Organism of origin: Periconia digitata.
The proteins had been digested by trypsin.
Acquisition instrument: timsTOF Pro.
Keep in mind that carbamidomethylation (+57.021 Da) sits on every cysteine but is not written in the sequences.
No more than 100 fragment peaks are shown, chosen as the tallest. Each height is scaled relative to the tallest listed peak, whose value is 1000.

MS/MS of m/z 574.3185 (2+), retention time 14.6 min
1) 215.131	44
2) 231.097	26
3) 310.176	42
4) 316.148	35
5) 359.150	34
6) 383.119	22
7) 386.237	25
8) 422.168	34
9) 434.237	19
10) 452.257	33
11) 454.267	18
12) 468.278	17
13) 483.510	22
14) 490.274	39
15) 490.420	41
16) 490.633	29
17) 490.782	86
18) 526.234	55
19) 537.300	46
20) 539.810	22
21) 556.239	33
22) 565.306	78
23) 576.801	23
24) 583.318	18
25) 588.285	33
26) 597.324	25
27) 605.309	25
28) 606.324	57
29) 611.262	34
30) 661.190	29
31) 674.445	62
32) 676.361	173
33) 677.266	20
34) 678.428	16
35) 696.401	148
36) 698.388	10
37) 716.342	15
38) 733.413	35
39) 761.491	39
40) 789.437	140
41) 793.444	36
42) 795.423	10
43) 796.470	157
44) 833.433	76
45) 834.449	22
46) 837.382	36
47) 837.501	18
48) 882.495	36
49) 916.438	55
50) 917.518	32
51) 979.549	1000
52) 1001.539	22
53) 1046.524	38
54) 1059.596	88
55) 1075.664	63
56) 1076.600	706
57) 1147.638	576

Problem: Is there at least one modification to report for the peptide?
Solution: No modifications to list.

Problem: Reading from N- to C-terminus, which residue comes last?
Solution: Lysine, symbol K.

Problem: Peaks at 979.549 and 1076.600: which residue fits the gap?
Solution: Observed 97.051, residue mass 97.053, matched to proline (P).

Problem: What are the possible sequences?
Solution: APPSVIEAVHK (99%)

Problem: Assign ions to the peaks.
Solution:
454.267	y4
583.318	y5
696.401	y6
882.495	y8
979.549	y9
490.274	y9++
1076.600	y10
452.257	b5
1001.539	b10
565.306	y5-H2O
1059.596	y10-NH3
434.237	b5-H2O
676.361	b7-H2O
1147.638	parent
597.324	int PSVIEA

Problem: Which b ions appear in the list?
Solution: b5 and b10.

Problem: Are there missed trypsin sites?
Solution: Count: 0.

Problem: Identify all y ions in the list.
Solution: y4, y5, y6, y8, y9 and y10.

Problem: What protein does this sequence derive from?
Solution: phosphoribosylamine--glycine ligase (PDIGIT_LOCUS6912, A0A9W4XMF2), residues 247 to 257.